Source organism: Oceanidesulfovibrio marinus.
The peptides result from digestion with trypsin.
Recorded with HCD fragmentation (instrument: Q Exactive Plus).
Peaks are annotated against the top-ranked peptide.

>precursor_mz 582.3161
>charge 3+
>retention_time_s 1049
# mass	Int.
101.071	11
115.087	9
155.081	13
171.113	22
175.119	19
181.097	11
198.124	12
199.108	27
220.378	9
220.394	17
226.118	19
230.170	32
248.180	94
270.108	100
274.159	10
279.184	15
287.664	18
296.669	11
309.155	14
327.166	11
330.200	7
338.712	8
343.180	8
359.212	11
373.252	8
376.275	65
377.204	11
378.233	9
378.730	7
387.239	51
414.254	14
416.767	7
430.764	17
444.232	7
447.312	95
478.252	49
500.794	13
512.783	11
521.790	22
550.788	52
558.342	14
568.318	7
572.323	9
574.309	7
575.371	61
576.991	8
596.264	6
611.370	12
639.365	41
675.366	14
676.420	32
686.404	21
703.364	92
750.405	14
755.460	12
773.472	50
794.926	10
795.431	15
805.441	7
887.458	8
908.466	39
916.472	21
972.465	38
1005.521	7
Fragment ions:
| m/z | ion |
|---|---|
| 101.07 | Imm-Q |
| 155.08 | int PG |
| 171.11 | int TP-CO |
| 181.10 | int TP-H2O |
| 198.12 | int PQ-CO |
| 199.11 | int TP |
| 226.12 | int PQ |
| 230.17 | intact tag |
| 270.11 | int PGD |
| 309.16 | int TPQ-H2O |
| 327.17 | int TPQ |
| 330.20 | y4-NH3²⁺ |
| 338.71 | y4²⁺ |
| 376.28 | y1 |
| 377.20 | b1 |
| 378.23 | y5-H2O²⁺ |
| 378.73 | y5-NH3²⁺ |
| 387.24 | y5²⁺ |
| 414.25 | b2-CH4SO |
| 447.31 | y2 |
| 478.25 | b2 |
| 512.78 | y8-H2O²⁺ |
| 521.79 | y8²⁺ |
| 558.34 | y3-NH3 |
| 575.37 | y3 |
| 596.26 | int PGDPTQ |
| 639.37 | b4-CH4SO |
| 675.37 | a4 |
| 676.42 | y4 |
| 703.36 | b4 |
| 755.46 | y5-H2O |
| 773.47 | y5 |
| 908.47 | b7-CH4SO |
| 972.47 | b7 |
| 1005.52 | b8-CH4SO |
Call: [TMT6plex]-M[Oxidation]TPQPGDPTQAK[TMT6plex]
Est. probability: 0.99
PTMs: a TMT 6/10/11-plex tag on the N-terminus, oxidation on M1 and a TMT 6/10/11-plex tag on K12; Molecular formula: C69[13C]8H127N17[15N]2O24S; Calculated mass: 1743.9231 Da; Protein: Membrane protein insertase YidC (yidC, A0A6P1ZLU5); Location: 496-507